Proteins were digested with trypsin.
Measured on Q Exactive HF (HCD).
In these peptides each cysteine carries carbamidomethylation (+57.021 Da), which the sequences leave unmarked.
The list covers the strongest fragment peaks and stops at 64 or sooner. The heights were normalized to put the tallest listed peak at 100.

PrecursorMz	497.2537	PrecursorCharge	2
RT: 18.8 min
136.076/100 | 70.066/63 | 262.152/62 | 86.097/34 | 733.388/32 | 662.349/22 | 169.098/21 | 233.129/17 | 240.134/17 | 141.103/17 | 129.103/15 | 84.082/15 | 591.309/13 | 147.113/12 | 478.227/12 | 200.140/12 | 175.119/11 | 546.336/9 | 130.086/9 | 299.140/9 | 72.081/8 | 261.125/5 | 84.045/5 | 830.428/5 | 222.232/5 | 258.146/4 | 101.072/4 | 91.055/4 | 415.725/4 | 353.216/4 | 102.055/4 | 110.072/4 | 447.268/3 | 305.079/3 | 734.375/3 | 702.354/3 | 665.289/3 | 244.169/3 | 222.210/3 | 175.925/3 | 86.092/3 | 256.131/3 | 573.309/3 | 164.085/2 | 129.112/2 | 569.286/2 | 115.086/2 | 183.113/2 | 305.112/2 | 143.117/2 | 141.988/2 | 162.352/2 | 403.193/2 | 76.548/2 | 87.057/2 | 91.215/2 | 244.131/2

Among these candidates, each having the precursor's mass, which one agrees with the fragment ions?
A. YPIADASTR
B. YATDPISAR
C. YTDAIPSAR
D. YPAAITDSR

D (YPAAITDSR). Number of matched b and y ions: 5 for A, 3 for B, 3 for C and 10 for D.

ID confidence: almost certain, 99%
Identified fragments:
ion	m/z
y1	175.119
y2	262.152
y4	478.227
y5	591.309
y6	662.349
y7	733.388
y8	830.428
y8++	415.725
b2	261.125
b4	403.193
y5-H2O	573.309
a2	233.129
PA-CO internal	141.103
PA internal	169.098
PAA internal	240.134
P immonium	70.066
L/I immonium	86.097
R immonium	129.112
Y immonium	136.076